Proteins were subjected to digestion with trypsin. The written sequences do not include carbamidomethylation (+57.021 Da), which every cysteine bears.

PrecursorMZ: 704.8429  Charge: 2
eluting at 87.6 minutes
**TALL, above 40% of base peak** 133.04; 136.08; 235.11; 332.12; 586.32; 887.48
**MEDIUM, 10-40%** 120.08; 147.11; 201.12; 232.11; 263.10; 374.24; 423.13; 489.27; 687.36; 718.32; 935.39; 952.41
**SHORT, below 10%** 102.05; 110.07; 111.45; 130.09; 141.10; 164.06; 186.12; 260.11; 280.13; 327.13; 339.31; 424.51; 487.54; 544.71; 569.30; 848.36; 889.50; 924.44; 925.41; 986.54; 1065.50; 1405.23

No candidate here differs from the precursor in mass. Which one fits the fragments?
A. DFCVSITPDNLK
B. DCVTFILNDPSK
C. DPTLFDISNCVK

A
Matched ions (b and y): 9 for A, 1 for B and 1 for C.

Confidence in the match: 99%
Fragment ions: 147.11 = y1 | 374.24 = y3 | 489.27 = y4 | 586.32 = y5 | 687.36 = y6 | 887.48 = y8 | 986.54 = y9 | 263.10 = b2 | 423.13 = b3 | 130.09 = y1-NH3 | 569.30 = y5-NH3 | 235.11 = a2 | 201.12 = int. SI | 232.11 = int. CV-CO | 260.11 = int. CV | 327.13 = int. PDN | 120.08 = imm F | 133.04 = imm C(cam)